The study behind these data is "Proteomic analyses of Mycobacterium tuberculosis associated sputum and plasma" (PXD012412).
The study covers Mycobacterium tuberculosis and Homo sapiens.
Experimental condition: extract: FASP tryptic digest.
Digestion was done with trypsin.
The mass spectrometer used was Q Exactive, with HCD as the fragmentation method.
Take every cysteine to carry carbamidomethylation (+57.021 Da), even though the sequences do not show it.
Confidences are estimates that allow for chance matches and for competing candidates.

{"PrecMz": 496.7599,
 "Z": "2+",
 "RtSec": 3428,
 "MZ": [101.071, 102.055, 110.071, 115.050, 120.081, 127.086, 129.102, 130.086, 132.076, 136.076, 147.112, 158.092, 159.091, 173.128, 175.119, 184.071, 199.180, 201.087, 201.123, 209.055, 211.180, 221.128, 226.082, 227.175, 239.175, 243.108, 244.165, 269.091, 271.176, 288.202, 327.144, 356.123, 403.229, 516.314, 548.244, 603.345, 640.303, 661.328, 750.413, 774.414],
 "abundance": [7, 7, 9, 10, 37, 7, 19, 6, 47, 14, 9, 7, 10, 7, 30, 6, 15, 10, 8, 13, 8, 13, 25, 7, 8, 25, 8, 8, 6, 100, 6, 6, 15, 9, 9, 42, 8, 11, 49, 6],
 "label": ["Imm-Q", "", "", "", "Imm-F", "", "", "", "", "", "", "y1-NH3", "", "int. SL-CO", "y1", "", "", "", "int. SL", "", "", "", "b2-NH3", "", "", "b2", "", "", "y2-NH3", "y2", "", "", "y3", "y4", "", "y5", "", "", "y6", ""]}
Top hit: NQFSLN(deam)LR
Certainty: 0.99
Mods: deamidation on N6; Chemical formula: C43H69N13O14; Mass error: -3.5 ppm; Share of listed intensity explained: 57%; Bond coverage: 6 of 7; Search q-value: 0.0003; Taxon: Homo sapiens; Neutral mass: 991.505 Da